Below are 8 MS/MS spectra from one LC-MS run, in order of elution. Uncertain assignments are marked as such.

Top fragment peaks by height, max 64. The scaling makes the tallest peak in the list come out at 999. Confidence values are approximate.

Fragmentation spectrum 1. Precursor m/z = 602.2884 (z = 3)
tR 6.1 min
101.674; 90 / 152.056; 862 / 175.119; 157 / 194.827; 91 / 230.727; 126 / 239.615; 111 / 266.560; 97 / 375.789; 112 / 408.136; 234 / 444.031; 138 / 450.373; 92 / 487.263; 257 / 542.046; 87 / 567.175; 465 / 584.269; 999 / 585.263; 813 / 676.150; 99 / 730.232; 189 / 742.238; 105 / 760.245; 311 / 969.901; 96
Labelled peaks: no assignments
Proposed peptide: no reliable match

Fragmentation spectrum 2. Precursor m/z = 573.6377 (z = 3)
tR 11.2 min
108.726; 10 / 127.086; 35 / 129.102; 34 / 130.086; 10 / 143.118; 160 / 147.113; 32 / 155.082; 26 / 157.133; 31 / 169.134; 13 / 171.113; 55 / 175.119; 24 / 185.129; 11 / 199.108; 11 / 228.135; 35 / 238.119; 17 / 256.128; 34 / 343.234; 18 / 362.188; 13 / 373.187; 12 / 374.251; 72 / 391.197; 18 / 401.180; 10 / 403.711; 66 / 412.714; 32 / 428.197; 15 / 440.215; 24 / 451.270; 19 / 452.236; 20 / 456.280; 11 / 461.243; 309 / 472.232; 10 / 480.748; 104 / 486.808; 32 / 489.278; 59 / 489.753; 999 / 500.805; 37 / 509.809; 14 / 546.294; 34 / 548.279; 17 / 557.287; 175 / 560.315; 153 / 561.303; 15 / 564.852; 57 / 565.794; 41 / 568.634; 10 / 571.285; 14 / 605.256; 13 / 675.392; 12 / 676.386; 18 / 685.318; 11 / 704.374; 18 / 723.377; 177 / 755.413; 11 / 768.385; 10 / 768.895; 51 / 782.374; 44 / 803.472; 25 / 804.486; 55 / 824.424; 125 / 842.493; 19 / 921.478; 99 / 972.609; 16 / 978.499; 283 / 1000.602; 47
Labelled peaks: no assignments
Proposed peptide: not identified

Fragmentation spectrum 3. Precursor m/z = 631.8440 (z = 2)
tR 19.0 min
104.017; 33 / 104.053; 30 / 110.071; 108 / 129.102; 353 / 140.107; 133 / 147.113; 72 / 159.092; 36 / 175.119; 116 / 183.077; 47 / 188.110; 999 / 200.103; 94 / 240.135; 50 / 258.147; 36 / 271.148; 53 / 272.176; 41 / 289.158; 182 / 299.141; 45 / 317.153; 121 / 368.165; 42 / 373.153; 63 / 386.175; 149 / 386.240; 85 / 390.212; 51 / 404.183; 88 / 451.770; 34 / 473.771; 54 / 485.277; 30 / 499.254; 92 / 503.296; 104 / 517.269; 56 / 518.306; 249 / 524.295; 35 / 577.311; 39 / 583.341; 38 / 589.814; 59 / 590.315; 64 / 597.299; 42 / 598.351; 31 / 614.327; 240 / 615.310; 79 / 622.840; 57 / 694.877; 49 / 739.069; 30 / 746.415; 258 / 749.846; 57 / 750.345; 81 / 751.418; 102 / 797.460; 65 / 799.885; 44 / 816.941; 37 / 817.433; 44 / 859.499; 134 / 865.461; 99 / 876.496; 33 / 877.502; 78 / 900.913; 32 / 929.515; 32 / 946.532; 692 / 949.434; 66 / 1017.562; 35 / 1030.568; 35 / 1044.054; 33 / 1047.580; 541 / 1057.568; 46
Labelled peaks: no assignments
Proposed peptide: unknown

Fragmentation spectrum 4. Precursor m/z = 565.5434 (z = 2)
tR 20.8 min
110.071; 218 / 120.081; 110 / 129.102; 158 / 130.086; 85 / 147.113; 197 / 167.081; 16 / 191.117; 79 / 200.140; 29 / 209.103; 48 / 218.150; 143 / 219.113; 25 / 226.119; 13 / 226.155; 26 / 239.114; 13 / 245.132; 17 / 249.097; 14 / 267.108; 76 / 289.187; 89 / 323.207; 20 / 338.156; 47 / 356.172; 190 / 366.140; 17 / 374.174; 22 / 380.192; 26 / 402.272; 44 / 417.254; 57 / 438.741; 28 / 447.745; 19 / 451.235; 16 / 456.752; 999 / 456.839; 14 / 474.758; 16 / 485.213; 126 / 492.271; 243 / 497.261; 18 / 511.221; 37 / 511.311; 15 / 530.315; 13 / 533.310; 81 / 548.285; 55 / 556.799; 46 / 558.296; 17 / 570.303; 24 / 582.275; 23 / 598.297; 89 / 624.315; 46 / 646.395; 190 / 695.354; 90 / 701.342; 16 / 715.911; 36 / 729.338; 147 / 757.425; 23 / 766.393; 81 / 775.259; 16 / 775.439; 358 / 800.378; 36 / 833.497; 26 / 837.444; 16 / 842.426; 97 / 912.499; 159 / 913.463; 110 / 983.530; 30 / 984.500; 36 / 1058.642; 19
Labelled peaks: no assignments
Proposed peptide: no confident match
Seems to contain ions of: FAHEIMLAAK (2+, m/z 565.81): 147.11: y1, 218.15: y2, 219.11: b2, 289.19: y3, 356.17: b3, 402.27: y4, 485.21: b4, 533.31: y5, 598.30: b5, 646.40: y6, 729.34: b6, 775.44: y7, 842.43: b7, 912.50: y8, 913.46: b8, 983.53: y9, 984.50: b9

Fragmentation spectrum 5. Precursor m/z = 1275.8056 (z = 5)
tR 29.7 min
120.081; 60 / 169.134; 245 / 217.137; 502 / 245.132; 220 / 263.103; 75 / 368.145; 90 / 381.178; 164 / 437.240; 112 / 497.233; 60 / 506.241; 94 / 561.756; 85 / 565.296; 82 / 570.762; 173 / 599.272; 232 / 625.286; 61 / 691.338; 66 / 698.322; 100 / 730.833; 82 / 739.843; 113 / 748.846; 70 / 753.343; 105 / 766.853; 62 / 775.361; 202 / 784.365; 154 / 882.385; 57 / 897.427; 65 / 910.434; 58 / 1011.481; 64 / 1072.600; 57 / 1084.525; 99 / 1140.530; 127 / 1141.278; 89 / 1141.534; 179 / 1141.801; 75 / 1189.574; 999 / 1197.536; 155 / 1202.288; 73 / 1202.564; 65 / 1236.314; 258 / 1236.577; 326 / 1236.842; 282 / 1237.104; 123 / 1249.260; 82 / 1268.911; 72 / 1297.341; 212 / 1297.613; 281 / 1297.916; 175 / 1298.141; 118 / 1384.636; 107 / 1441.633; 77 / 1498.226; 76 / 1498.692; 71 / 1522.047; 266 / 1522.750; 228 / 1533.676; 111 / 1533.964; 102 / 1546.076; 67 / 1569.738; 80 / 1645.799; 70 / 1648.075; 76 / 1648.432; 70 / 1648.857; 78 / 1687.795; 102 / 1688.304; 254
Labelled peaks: no assignments
Proposed peptide: no peptide assigned

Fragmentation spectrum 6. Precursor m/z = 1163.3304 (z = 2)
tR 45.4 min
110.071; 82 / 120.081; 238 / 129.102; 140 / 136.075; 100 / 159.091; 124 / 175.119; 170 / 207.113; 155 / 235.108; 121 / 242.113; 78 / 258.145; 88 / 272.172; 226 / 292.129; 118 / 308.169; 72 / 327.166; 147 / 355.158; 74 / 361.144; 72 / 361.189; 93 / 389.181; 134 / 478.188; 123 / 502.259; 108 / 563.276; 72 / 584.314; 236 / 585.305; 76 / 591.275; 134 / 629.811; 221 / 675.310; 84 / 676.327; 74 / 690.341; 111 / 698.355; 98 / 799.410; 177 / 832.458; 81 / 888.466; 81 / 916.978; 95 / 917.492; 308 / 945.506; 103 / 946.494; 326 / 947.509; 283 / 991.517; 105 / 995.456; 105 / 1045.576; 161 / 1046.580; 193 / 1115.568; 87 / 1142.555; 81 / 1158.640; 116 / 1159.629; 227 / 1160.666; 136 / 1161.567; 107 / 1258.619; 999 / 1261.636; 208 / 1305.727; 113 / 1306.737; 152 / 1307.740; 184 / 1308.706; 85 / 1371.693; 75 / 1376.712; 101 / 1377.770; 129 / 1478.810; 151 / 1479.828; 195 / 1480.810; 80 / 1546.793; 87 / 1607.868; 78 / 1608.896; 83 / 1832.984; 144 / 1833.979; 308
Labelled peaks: no assignments
Proposed peptide: unassigned

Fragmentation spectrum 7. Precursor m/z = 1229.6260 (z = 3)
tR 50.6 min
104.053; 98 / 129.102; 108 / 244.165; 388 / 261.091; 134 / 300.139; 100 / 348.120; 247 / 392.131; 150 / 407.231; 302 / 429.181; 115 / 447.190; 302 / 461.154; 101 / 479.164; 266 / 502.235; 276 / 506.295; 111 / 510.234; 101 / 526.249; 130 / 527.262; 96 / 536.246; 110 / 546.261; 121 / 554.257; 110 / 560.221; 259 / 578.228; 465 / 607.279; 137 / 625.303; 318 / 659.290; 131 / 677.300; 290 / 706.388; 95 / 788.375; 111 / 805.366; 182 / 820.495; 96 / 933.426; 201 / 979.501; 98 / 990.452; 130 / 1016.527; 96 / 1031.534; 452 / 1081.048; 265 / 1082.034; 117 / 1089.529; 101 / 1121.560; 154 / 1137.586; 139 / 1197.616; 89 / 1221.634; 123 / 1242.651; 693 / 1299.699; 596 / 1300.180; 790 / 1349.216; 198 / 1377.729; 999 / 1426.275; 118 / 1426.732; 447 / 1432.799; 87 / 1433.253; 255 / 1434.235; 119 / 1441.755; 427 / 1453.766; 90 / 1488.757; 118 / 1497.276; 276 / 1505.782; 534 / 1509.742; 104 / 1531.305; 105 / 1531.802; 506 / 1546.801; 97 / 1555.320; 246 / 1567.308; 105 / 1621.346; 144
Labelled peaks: 244.17: y2 +PK, 407.23: y3 +Y, 506.30: y4 +V, 706.39: y6 +AE, 1031.53: y9 +PEV, 1016.53: y18 2+, 1081.05: y19 2+ +E, 1137.59: y20 2+ +I, 1242.65: y22 2+ +PL, 1299.70: y23 2+ +N, 1349.22: y24 2+ +V, 1377.73: y25 2+ +G, 1441.76: y26 2+ +Q, 1505.78: y27 2+ +Q, 1555.32: y28 2+ +V, 447.19: b4, 578.23: b5 +M, 677.30: b6 +V, 805.37: b7 +Q, 933.43: b8 +Q, 990.45: b9 +G, 129.10: y1-H2O, 1433.25: y26-NH3 2+, 1497.28: y27-NH3 2+, 1546.80: y28-NH3 2+, 300.14: b3-H2O, 429.18: b4-H2O, 560.22: b5-H2O, 659.29: b6-H2O, 1509.74: b14-NH3, 261.09: int. ME, 392.13: int. MEM, 479.16: int. SMEM, 526.25: int. PEVAE, 104.05: imm. M
Proposed peptide: VSMEMVQQGVNPLIEEEMARLGTIPEVAEVYPK
Chance of being right: 0.99
Precursor mass error: +4.2 ppm
Share of listed intensity explained: 64%
Protein's organism: Akkermansia muciniphila
Stretches of unproven order: V1-E4, P12-L13, E16-I24, P25-V27, A28-E29, P32-K33

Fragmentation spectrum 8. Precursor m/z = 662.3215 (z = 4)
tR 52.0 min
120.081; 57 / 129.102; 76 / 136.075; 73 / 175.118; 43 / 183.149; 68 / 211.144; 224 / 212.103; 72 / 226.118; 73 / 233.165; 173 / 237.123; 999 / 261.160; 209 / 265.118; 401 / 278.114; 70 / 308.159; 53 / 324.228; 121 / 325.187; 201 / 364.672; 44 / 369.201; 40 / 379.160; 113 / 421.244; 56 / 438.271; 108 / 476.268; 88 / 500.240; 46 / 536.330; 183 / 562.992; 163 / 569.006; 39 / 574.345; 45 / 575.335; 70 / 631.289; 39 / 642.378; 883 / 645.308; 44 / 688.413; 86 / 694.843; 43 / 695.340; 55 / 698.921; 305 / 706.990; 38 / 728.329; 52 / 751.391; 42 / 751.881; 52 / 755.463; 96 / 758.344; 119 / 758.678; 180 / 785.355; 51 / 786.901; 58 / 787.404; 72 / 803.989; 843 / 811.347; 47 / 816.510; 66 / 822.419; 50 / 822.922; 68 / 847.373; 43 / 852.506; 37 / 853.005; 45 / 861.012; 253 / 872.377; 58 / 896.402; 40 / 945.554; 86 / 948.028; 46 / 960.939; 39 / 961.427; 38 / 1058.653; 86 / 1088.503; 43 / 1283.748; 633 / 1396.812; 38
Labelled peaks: no assignments
Proposed peptide: no peptide assigned
Seems to contain ions of: TYNPLLPQIEKLVAVMR (3+, m/z 662.38): 175.12: y1, 265.12: b2, 379.16: b3, 476.27: y4, 575.34: y5, 688.41: y6, 816.51: y7, 945.55: y8, 1283.75: y11

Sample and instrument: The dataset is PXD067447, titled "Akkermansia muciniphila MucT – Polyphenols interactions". Organism: Akkermansia muciniphila ATCC BAA-835. Recorded for this sample: strain: MucT (ATCC BAA-835); material: cells; medium: basal medium; treatment: vehicle control; time: 12 h. Digestion enzyme: trypsin. The spectra come from Orbitrap Exploris 480, and fragmentation was by HCD.